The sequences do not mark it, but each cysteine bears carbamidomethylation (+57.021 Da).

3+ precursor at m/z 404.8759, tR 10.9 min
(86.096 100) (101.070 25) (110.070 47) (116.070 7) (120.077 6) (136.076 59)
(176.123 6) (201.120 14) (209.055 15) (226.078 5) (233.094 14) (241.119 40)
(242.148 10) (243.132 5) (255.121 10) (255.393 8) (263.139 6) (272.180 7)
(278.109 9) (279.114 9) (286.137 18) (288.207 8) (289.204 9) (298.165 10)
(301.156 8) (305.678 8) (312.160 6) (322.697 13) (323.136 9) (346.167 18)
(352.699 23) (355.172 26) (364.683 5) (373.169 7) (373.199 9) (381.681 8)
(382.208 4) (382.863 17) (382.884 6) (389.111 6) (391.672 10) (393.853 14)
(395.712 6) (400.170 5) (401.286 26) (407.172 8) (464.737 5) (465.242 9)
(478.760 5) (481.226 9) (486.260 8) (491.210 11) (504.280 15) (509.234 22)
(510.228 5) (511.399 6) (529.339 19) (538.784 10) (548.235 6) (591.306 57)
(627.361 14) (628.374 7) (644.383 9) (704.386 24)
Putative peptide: HFSHLSSLER
Certainty: fairly confident, 85%
Mods: none | Error: +0.9 ppm | Share of listed intensity explained: 41% | Order not fixed by the main ion series: H1-F2, S3-H4, S7-R10
Labelled peaks:
  86.096 Imm-L/I
  110.070 Imm-H
  120.077 Imm-F
  255.121 b4++
  346.167 b6-H2O++
  352.699 y6++
  355.172 b6++
  464.737 y8++
  481.226 a4
  486.260 y4-H2O
  491.210 b4-H2O
  504.280 y4
  509.234 b4
  591.306 y5
  704.386 y6

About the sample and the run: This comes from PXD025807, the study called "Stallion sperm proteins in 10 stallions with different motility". Origin (species): Equus caballus. Recorded for this sample: material: spermatozoa; method: reversed-phase UHPLC, positive ESI, Q-TOF, auto MS/MS, label-free. Proteins were proteolysed with trypsin. The spectra were recorded with CID fragmentation.